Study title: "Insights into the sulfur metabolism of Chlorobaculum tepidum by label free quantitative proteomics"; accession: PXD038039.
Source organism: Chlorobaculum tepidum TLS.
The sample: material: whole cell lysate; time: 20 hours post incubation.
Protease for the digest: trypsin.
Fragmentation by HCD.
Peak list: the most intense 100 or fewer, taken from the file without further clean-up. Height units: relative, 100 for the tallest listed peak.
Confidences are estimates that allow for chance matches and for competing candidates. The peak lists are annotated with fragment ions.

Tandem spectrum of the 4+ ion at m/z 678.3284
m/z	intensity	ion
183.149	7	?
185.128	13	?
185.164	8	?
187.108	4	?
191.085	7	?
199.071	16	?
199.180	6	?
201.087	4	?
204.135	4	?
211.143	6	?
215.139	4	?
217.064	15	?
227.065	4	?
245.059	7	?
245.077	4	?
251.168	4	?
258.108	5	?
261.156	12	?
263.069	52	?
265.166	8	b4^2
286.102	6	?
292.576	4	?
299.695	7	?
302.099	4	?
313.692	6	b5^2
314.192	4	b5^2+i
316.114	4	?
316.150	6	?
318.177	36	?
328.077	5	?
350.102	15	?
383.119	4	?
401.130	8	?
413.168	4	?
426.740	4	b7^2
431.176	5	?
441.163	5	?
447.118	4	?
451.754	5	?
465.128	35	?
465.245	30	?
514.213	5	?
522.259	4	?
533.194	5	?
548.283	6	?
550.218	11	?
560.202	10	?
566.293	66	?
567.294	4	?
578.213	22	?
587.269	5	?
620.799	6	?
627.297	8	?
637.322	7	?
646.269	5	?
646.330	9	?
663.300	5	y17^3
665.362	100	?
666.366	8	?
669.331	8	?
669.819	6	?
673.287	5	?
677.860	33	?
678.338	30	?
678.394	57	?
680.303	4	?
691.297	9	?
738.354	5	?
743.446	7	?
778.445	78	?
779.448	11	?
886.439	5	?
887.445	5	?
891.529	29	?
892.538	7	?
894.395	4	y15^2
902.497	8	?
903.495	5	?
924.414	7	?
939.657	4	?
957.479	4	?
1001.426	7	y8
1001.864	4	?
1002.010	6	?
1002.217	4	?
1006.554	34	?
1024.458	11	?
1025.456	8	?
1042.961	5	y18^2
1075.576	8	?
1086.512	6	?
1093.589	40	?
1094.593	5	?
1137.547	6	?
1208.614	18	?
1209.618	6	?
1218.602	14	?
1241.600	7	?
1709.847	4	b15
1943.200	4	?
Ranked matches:
#1 RKFPPPEAFSSQSHISSMEQYEK (0.90)
Molecular formula: C120H180N32O38S
Theoretical neutral mass: 2709.2857 Da
Intensity explained: 4%
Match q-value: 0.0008
From protein: Acetyl-coenzyme A synthetase (acsA, Q8KBY0)
Location: 22-44
Species: Chlorobaculum tepidum
Order taken from the database: R1-P4, F9-I15, S16-K23
Another precursor seems to contribute: M[Oxidation]DSDLIVTFGGGK, 2+, precursor 678.33. Ions: 204.14: y2, 261.16: y3, 263.07: b2, 318.18: y4, 350.10: b3, 465.13: b4, 465.25: y5, 566.29: y6, 578.21: b5, 665.36: y7, 691.30: b6, 778.45: y8, 891.53: y9, 1006.55: y10, 1093.59: y11, 1208.61: y12